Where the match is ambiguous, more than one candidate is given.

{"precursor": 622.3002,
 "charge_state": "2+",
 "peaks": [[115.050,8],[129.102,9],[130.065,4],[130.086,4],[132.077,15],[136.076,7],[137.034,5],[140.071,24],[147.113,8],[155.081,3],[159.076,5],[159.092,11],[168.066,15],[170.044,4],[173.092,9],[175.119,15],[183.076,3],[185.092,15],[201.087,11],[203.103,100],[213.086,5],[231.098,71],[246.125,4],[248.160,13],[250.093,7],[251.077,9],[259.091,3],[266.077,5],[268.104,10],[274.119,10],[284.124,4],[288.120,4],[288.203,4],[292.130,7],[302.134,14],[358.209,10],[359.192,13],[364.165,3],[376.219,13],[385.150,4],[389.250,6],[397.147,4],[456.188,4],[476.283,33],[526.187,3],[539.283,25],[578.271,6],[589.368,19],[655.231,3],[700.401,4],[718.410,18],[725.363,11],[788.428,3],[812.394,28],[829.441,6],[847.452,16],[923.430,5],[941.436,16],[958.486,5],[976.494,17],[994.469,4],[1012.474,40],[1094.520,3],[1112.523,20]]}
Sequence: NH(+15.99)EEEISTLR
How sure: 0.75
Competing matches: something unlisted, probability 0.25
Precursor neutral mass: 1242.586 Da
Assignments: y1+ 175.119; b2-H2O+ 250.093; b2-NH3+ 251.077; b2+ 268.104; y2+ 288.203; y3+ 389.250; b3+ 397.147; y4+ 476.283; b4+ 526.187; y5+ 589.368; b5+ 655.231; y6-H2O+ 700.401; y6+ 718.410; y7-H2O+ 829.441; y7+ 847.452; y8-H2O+ 958.486; y8+ 976.494; y9-NH3+ 1112.523

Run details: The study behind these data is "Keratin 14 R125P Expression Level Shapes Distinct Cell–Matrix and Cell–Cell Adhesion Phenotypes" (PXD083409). In terms of species, the sample is from Homo sapiens. Experimental condition: material: integrin adhesion complexes from keratinocytes; time: 72 h culture; extract: DTBP-crosslinked integrin adhesion complex isolation, in-gel trypsin digestion. The peptides result from digestion with trypsin. The experiment used Q Exactive HF as its mass spectrometer.